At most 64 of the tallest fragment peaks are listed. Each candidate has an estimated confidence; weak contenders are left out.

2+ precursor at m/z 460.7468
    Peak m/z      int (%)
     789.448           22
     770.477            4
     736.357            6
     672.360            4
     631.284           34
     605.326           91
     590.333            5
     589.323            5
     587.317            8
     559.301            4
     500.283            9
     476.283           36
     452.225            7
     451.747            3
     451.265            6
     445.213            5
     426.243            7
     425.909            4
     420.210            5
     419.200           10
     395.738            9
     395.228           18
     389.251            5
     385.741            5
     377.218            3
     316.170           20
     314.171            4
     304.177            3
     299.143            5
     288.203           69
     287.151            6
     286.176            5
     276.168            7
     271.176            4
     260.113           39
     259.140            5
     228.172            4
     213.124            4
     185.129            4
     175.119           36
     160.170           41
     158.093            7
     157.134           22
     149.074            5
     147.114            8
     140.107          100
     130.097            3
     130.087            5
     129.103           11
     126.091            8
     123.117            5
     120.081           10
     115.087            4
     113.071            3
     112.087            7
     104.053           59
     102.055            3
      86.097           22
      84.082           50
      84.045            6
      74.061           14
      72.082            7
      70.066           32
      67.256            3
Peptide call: MK[Propionyl]ESITR
Estimated confidence: highly likely
Molecular formula: C38H69N11O13S | Calculated mass: 919.4797 Da | Error: -0.7 ppm | Explained intensity: 39% | Source protein: Filamin-C (FLNC, Q14315) | Location: 2134-2140 | Taxon: Homo sapiens | Measured neutral mass: 919.479 Da
Peak annotations:
175.119 → y(1)
276.168 → y(2)
389.251 → y(3)
476.283 → y(4)
605.326 → y(5)
789.448 → y(6)
395.228 → y(6)++
316.170 → b(2)
445.213 → b(3)
158.093 → y(1)-NH3
259.140 → y(2)-NH3
587.317 → y(5)-H2O
299.143 → b(2)-NH3
451.747 → prec-H2O++
74.061 → T immonium
84.045 → E-H2O immonium
86.097 → L/I immonium
102.055 → E immonium
104.053 → M immonium
112.087 → R-NH3 immonium

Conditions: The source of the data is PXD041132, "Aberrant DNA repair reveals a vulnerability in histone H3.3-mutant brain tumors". Species sampled: Homo sapiens. Sample conditions: strain: U2OS; material: cells (histone gel bands from total extract). Proteolysis: trypsin. Data were collected with HCD fragmentation on Q Exactive HF.